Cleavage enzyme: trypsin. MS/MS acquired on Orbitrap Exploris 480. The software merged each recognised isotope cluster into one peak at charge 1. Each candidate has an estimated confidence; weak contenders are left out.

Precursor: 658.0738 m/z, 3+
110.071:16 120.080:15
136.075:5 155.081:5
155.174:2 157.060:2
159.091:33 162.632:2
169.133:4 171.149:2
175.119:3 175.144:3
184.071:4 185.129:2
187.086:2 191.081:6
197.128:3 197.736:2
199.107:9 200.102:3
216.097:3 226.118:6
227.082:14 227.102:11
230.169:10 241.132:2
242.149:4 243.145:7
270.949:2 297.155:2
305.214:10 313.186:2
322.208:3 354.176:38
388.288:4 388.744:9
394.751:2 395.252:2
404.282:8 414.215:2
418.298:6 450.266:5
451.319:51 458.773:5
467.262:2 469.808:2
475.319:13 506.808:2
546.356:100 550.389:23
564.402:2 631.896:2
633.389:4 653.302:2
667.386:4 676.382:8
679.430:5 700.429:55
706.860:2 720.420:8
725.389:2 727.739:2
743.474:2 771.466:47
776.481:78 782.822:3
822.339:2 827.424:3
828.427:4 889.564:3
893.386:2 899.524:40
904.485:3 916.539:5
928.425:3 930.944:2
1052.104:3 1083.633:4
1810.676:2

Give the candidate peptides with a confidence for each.
[+304.2071]-VAAPGAQIALPEVK[+304.2071]
Reliability: 99%

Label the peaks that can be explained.
int. PG 155.081, int. IA 185.129, int. PE-CO 199.107, int. AQ 200.102, int. APG 226.118, int. PE 227.102, int. QI 242.149, int. AAPG 297.155, cleaved tag 305.214, int. AQI 313.186, int. PGAQ 354.176, y4^2+ 388.744, b1 404.282, y1 451.319, int. PGAQI 467.262, b2 475.319, b3 546.356, y2 550.389, y3 679.430, b5 700.429, a6 743.474, b6 771.466, y4 776.481, y5 889.564, b7 899.524

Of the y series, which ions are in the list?
y1, y2, y3, y4 and y5.

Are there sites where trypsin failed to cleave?
It has none.

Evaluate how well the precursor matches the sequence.
Error in ppm: -0.9 (calculated m/z 658.0744).

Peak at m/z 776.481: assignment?
Assignment for m/z 776.481: y4, i.e. the last 4 residues (PEVK), charge 1+.